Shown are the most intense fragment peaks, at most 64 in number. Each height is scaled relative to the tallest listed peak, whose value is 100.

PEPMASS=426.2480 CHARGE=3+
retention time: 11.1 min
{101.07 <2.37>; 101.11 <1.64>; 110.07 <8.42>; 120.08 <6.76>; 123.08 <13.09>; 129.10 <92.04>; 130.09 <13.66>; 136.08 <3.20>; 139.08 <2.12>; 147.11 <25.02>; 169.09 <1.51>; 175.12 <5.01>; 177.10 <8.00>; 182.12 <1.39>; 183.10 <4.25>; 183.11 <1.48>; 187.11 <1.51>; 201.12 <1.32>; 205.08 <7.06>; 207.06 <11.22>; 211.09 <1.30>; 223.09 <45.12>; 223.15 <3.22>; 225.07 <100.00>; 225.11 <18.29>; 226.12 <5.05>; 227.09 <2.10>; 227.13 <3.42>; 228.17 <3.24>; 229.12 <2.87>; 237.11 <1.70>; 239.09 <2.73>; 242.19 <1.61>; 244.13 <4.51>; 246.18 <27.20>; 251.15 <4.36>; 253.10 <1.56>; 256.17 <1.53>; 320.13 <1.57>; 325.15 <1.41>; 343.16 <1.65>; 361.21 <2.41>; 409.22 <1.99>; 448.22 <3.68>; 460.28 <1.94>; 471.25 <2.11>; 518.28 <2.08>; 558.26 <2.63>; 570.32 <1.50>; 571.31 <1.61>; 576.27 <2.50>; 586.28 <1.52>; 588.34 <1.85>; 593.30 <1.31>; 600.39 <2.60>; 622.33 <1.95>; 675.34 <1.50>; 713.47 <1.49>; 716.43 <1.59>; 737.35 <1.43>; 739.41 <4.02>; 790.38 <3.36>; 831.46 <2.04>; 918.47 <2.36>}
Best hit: IKGFDKQVDVK [99%]
Mass error: +2.7 ppm
Bond coverage: 7 of 10
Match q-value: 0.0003
From protein: ATP synthase subunit alpha (atpA, A0A0K2G725)
Taxon: Nitrospira moscoviensis
Measured neutral mass: 1275.722 Da
Order not shown by the fragments: I1-K2, G3-F4, Q7-V8
Identified fragments: 101.07 imm(Q) | 101.11 imm(K) | 120.08 imm(F) | 129.10 y1-H2O | 130.09 y1-NH3 | 147.11 y1 | 228.17 y2-H2O | 242.19 b2 | 246.18 y2 | 361.21 y3 | 518.28 y9(2+) | 570.32 y5-H2O | 571.31 y5-NH3 | 588.34 y5 | 716.43 y6 | 831.46 y7

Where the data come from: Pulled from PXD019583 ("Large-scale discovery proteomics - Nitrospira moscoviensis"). The sample analysed here came from Nitrospira moscoviensis. Experimental condition: strain: M-1; genome: NZ_CP011801.1; material: cells; medium: NOB mineral salts medium with nitrite; setting: membrane bioreactor, steady state; extract: membrane protein fraction (DDM solubilised). Digestion: trypsin. Tandem mass spectra were obtained on Q Exactive.